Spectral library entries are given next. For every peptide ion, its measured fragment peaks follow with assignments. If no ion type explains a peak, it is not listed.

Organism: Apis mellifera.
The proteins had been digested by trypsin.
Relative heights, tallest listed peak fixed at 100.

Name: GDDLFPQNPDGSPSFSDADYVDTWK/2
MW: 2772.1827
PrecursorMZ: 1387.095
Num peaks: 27
70.066 19 P immonium
86.096 21 L/I immonium
226.114 34 internal PQ
288.081 53 b(3)
340.164 100 internal PQN
373.171 36 a(4)
401.163 50 b(4)
434.235 16 y(3)
520.233 30 a(5)
548.234 52 b(5)
549.268 26 y(4)
552.237 42 internal PQNPD
627.273 14 b(6)-H2O
648.328 15 y(5)
756.307 15 b(7)-NH3
811.395 18 y(6)
870.346 16 b(8)-NH3
887.383 19 b(8)
943.902 12 y(17)++
1104.947 29 y(20)-NH3++
1113.475 70 y(20)++
1199.534 14 y(10)
1530.670 40 y(13)
1617.711 18 y(14)
1674.719 19 y(15)
1868.813 13 y(17)-H2O
1886.806 70 y(17)
Certainty: 0.99

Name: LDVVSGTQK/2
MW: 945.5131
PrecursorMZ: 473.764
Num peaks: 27
72.080 86 V immonium
74.057 8 T immonium
84.080 4 K-NH3 immonium
86.097 100 L/I immonium
101.070 8 Q immonium
129.098 15 y(1)-H2O
147.116 5 y(1)
187.108 16 internal VS
199.141 3 internal VV
201.128 20 a(2)
228.096 6 internal SGT-H2O
229.114 19 b(2)
246.109 13 internal SGT
258.141 15 y(2)-NH3
275.166 5 y(2)
345.177 14 internal VSGT
376.216 4 y(3)
401.195 10 internal DVVS
408.221 2 y(8)-H2O++
415.220 12 y(4)-H2O
433.245 9 y(4)
502.244 16 y(5)-H2O
520.267 26 y(5)
601.330 5 y(6)-H2O
619.332 21 y(6)
718.399 17 y(7)
833.433 7 y(8)
Certainty: 0.99

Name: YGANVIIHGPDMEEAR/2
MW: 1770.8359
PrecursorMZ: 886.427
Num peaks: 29
136.077 19 Y immonium
175.115 10 y(1)
214.117 23 internal NV
246.158 9 y(2)
342.180 32 internal GANV
407.166 6 internal HGPD
488.214 26 b(5)-NH3
505.230 26 b(5)
506.227 10 b(5) isotope
521.225 19 y(9)++
601.302 18 b(6)-NH3
617.294 5 y(5)-H2O
618.316 12 b(6)
634.320 7 y(11)++
635.273 24 y(5)
683.823 7 y(12)++
714.385 13 b(7)-NH3
731.391 17 b(7)
740.874 5 y(13)++
776.382 6 y(14)++
840.471 17 a(8)
847.357 35 y(7)
868.470 7 b(8)
877.882 9 precursor-NH3++
904.379 72 y(8)
925.484 12 b(9)
1041.440 100 y(9)
1154.522 63 y(10)
1268.599 9 b(12)
Certainty: 0.99

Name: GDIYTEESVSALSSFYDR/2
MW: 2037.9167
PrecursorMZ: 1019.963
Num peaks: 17
86.096 82 L/I immonium
175.120 91 y(1)
453.220 16 y(3)
514.237 22 y(9)-H2O++
523.203 40 internal YTEE
687.304 23 y(5)
774.351 62 y(6)
808.360 28 b(7)
887.415 31 y(7)
958.456 36 y(8)
1011.477 26 precursor-NH3++
1045.493 100 y(9)
1144.562 56 y(10)
1231.574 17 y(11)
1343.605 22 y(12)-NH3
1360.623 22 y(12)
1590.739 15 y(14)
Certainty: 0.99

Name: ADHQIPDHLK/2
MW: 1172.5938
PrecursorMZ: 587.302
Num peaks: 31
70.066 14 P immonium
84.082 15 K-NH3 immonium
86.098 15 L/I immonium
101.071 4 Q immonium
110.071 100 H immonium
129.102 13 y(1)-H2O
147.113 8 y(1)
251.152 15 internal HL
260.202 7 y(2)
266.125 9 internal HQ
306.122 10 b(3)-H2O
324.123 24 b(3)
350.147 12 internal PDH
397.255 13 y(3)
434.180 11 b(4)-H2O
452.192 35 b(4)
457.713 6 b(8)++
463.230 5 internal IPDH
485.769 4 y(8)-NH3++
494.273 9 y(8)++
512.279 4 y(4)
543.282 4 y(9)-NH3++
547.270 6 b(5)-H2O
565.273 14 b(5)
578.293 8 precursor-H2O++
609.332 19 y(5)
722.414 12 y(6)
723.427 4 y(6) isotope
777.350 6 b(7)
833.456 5 y(7)-NH3
850.476 4 y(7)
Certainty: 0.99